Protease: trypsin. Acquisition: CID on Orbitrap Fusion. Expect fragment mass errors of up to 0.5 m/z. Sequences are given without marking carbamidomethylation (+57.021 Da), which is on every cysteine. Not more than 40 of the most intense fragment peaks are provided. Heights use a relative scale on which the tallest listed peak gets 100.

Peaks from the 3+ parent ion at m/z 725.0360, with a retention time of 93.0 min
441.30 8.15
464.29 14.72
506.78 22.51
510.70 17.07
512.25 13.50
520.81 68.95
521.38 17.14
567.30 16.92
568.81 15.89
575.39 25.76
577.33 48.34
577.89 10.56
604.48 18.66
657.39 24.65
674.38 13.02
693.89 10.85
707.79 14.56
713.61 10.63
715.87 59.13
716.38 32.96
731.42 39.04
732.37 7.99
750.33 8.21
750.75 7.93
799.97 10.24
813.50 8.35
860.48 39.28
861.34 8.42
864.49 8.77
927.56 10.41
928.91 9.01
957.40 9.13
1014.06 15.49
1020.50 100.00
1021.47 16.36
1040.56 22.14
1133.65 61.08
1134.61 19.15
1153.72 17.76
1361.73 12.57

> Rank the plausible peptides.
VGQRPFQNILCEGVEEGLK
Reliability: very strong, 99%

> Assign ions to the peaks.
y(9) at 1020.50 | b(9)++ at 520.81 | y(10) at 1133.65 | b(10)++ at 577.33 | y(8) at 860.48 | y(7) at 731.42 | y(5) at 575.39 | b(9) at 1040.56 | y(10) M+1 at 1134.61 | b(10) at 1153.72 | y(9)++ at 510.70 | y(10)++ at 567.30 | y(9) M+1 at 1021.47 | b(10)-NH3++ or b(10)-H2O++ at 568.81 | b(18)++ at 1014.06 | b(8)++ at 464.29 | y(6) at 674.38 | b(8) at 927.56 | b(14)++ at 799.97 | b(17)++ at 957.40 | b(16)++ at 928.91 | b(15)++ at 864.49 | y(8) M+1 at 861.34 | b(7) at 813.50 | b(13)++ at 750.33 | b(4) at 441.30 | y(7) M+1 at 732.37

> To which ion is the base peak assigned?
The peak at m/z 1020.50 is assigned to y(9), which represents the last 9 residues (CEGVEEGLK), charge 1+.

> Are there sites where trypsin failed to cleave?
It has none.

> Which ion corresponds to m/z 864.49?
Ion: b(15)++. m/z: 864.49. Corresponds to the first 15 residues (VGQRPFQNILCEGVE), charge 2+.